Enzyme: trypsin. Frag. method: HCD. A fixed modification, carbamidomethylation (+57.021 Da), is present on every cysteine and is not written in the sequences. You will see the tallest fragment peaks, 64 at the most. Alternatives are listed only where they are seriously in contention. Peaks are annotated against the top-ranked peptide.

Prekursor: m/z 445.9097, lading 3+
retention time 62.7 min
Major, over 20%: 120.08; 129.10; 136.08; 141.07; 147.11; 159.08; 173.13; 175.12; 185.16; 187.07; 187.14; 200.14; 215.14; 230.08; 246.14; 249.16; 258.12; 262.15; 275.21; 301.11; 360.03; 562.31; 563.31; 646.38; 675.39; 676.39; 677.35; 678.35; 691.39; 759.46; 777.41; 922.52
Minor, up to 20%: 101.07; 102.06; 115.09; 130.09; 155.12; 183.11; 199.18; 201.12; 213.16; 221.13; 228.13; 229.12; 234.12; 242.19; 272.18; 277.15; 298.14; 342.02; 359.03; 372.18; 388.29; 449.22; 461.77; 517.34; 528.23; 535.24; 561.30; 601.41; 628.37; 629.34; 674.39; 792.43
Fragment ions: {"147.11": "y1", "275.21": "y2", "388.29": "y3", "517.34": "y4", "646.38": "y5", "759.46": "y6", "922.52": "y7", "461.77": "y7^2+", "187.07": "b2", "301.11": "b3", "129.10": "y1-18", "130.09": "y1-17", "628.37": "y5-18", "159.08": "a2", "372.18": "IEE internal", "535.24": "YIEE internal", "102.06": "imm. E", "136.08": "imm. Y"}
Candidate: ADNIYIEEIKK
Reliability: confident, 99%
Error: -0.7 ppm; Share of listed intensity explained: 32%; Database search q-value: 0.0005